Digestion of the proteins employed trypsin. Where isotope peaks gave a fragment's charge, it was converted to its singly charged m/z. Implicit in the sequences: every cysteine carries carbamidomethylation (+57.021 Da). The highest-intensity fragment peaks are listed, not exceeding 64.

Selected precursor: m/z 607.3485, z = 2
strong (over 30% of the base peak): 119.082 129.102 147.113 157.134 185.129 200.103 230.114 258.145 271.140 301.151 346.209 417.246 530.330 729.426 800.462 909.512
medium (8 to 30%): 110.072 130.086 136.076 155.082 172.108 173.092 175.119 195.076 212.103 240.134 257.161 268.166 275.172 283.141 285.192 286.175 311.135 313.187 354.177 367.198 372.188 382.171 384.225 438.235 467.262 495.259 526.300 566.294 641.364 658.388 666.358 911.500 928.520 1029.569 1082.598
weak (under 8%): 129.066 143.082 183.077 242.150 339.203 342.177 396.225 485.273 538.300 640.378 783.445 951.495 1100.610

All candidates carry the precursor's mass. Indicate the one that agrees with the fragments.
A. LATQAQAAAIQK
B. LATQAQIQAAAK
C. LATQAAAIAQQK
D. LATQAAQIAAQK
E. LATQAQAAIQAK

LATQAAQIAAQK, labeled D. b and y ions that find a matching peak: 11 for A, 9 for B, 11 for C, 14 for D and 11 for E.

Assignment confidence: confident, 99%
Fragment assignments: y8 at 800.462; b2 at 185.129; y4 at 417.246; y7 at 729.426; a2 at 157.134; internal TQ at 230.114; y3 at 346.209; y1 at 147.113; y5 at 530.330; internal QA at 200.103; y1-H2O at 129.102; internal QAA at 271.140; y2-NH3 at 258.145; internal ATQ at 301.151; internal AAQI at 384.225; internal ATQ-H2O at 283.141; y2 at 275.172; y6 at 658.388; y9-NH3 at 911.500; internal TQ-H2O at 212.103; y10 at 1029.569; y1-NH3 at 130.086; y6-NH3 at 641.364; y9 at 928.520; internal AT at 173.092; y2-H2O at 257.161; internal AQI at 313.187; internal ATQA at 372.188; b3-H2O at 268.166; b3 at 286.175; internal AT-H2O at 155.082; b7-H2O at 666.358; internal QA-CO at 172.108; b5-H2O at 467.262; y11-H2O at 1082.598; b4-H2O at 396.225; internal AA at 143.082; internal QI at 242.150; b6-H2O at 538.300; b5 at 485.273; y11 at 1100.610